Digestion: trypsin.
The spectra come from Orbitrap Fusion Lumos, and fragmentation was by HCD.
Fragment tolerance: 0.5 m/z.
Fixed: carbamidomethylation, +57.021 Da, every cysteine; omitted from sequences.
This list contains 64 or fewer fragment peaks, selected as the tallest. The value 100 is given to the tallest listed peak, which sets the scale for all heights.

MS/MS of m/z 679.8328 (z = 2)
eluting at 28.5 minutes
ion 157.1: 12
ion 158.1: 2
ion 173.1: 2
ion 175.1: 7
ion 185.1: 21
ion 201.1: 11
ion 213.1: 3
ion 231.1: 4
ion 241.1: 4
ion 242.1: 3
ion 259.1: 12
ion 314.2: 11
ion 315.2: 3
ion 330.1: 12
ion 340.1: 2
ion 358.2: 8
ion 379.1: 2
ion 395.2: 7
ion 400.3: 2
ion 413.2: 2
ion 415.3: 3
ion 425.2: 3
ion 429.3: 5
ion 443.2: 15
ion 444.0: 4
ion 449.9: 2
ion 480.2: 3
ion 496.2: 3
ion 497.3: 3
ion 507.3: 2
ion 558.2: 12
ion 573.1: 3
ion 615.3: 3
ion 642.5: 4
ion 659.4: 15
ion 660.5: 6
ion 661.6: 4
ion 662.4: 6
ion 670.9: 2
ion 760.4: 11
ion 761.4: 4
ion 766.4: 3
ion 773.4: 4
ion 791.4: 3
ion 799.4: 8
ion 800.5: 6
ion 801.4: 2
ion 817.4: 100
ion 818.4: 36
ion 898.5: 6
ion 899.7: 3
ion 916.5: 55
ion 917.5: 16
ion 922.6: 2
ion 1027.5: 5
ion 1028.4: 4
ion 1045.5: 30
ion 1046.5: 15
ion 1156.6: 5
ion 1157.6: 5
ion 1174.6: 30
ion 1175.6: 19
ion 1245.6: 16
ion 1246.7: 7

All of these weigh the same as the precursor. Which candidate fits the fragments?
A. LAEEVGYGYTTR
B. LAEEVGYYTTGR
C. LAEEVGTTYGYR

Choice C (LAEEVGTTYGYR).

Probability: 99%
Identified fragments:
157.1: a2 or y1-H2O
175.1: y1
185.1: b2
314.2: b3
395.2: y3
415.3: a4
425.2: b4-H2O
443.2: b4
558.2: y4
659.4: y5
660.5: y5 isotope
670.9: parent-H2O++
760.4: y6
761.4: y6 isotope
773.4: a8
799.4: y7-H2O
801.4: b8
817.4: y7
818.4: y7 isotope
898.5: y8-H2O
899.7: y8-H2O isotope
916.5: y8
917.5: y8 isotope
1027.5: y9-H2O
1045.5: y9
1046.5: y9 isotope
1174.6: y10
1175.6: y10 isotope
1245.6: y11
1246.7: y11 isotope